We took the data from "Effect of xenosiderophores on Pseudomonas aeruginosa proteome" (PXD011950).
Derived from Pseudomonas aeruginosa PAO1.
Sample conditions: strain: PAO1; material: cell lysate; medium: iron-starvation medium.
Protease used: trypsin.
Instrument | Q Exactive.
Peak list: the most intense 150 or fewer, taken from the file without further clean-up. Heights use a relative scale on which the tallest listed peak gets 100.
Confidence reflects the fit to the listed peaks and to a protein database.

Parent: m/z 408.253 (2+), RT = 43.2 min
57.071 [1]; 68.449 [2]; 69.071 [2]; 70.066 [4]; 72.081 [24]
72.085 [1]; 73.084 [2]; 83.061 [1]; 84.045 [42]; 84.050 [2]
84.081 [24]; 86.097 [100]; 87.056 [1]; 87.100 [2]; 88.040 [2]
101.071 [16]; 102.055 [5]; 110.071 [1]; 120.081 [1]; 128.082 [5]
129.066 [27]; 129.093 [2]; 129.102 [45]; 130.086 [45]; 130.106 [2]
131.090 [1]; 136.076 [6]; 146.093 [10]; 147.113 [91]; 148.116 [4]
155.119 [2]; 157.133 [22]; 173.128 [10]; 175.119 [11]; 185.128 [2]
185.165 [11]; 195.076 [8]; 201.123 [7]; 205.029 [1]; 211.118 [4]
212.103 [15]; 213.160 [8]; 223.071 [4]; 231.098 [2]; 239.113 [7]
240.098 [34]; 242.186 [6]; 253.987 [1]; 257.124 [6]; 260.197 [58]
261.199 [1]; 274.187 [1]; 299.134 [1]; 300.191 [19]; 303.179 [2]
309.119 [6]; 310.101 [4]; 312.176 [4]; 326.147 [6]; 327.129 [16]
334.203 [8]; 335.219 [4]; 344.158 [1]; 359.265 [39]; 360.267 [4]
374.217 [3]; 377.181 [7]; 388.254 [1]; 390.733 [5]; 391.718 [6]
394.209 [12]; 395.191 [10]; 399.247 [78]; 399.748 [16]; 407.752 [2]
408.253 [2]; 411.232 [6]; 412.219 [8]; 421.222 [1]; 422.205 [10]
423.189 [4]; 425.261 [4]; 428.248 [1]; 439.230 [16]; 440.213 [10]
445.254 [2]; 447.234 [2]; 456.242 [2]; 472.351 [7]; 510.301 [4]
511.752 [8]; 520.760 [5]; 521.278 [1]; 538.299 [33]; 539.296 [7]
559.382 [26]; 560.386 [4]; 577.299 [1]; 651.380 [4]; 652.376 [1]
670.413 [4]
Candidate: QQSIVIK - high
Elemental formula: C36H66N10O11 | Cleavages seen: 5 of 6 | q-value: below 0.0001 | Organism: Pseudomonas aeruginosa | Precursor neutral mass: 814.491 Da | Order not shown by the fragments: none
Matched peaks: y1 147.113, y2 260.197, y3 359.265, y4 472.351, y5 559.382, b2 257.124, b3 344.158, y1-H2O 129.102, y1-NH3 130.086, y2-H2O 242.186, y6-NH3 670.413, y6-H2O++ 335.219, b2-H2O 239.113, b2-NH3 240.098, b3-H2O 326.147, b3-NH3 327.129, b4-H2O 439.230, b4-NH3 440.213, b5-H2O 538.299, b6-H2O 651.380, a1 101.071, p-H2O++ 399.247, p++ 408.253, SI-CO internal 173.128, IV-CO internal 185.165, SI internal 201.123, IV internal 213.160, SIV internal 300.191, QSIV internal 428.248, imm(V) 72.081, imm(Q-NH3) 84.045, imm(K-NH3) 84.081, imm(L/I) 86.097, imm(V) 13C 73.084, imm(L/I) 13C 87.100, y1-H2O 13C 130.106, y1-NH3 13C 131.090, y1 13C 148.116, y2 13C 261.199, y3 13C 360.267, p-H2O++ 13C 399.748, y5 13C 560.386